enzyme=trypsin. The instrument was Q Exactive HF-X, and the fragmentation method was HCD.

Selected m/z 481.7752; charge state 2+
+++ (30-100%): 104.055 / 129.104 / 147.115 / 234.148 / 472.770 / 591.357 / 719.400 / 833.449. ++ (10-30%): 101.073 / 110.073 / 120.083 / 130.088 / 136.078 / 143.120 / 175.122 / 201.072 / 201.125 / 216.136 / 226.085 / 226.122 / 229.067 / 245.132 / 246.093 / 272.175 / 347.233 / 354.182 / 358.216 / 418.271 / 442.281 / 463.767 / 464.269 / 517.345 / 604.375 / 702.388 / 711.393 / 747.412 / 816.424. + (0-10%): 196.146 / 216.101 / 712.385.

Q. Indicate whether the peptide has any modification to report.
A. The answer is no.

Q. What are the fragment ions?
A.
147.115	y1
234.148	y2
347.233	y3
591.357	y5
129.104	y1-H2O
130.088	y1-NH3
216.136	y2-H2O
226.085	b2-H2O
354.182	b3-H2O
226.122	b4-H2O 2+
711.393	b6-H2O
101.073	a1
216.101	a2
472.770	parent-H2O 2+
201.125	int(LS)
245.132	int(PF)
358.216	int(PFL)
120.083	Imm-F

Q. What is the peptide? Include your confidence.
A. QDKPFLSK (99%)
Probably co-isolated: MNDSVATVK (2+, m/z 482.75): b2 246.093, y4 418.271, y5 517.345, y6 604.375, y7 719.400, y8 833.449